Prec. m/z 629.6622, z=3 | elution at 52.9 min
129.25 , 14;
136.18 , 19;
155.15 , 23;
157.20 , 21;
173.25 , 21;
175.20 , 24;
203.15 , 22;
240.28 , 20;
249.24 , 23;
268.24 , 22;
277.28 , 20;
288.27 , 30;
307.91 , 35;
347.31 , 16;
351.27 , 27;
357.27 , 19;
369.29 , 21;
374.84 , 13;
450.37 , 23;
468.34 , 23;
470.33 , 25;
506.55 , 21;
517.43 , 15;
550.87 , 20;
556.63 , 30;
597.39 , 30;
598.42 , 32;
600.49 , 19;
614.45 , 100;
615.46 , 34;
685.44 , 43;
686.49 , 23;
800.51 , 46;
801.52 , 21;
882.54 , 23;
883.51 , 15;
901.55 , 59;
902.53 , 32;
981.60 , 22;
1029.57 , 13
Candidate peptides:
1. SDPGITVSTQTDAPGLTVK | almost certain, 99%
Formula: C80H135N21O31 | Calculated monoisotopic mass: 1885.9633 Da | Share of listed intensity explained: 58% | Cleavages seen: 10 of 18 | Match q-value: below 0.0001 | Organism: Mus musculus | Measured neutral mass: 1885.965 Da
Peak identities:
614.45,y6
901.55,y9
800.51,y8
685.44,y7
307.91,y6 2+
615.46,y6 13C
902.53,y9 13C
597.39,y6-NH3
470.33,b5
175.20,a2
686.49,y7 13C
203.15,b2
801.52,y8 13C
506.55,y10-H2O 2+
357.27,b4
600.49,y12-H2O 2+
347.31,y3
517.43,y5
129.25,y1-H2O
1029.57,y10

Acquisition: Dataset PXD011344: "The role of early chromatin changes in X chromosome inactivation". Sample source (organism): Mus musculus. Recorded for this sample: strain: TX1072 female embryonic stem cell line or derived clone; material: embryonic stem cell nuclear extract; extract: anti-FLAG immunoprecipitation, on-bead digest. Digest: trypsin. Fragmentation by HCD; spectra measured on Orbitrap Fusion. Fragment tolerance: 0.5 m/z.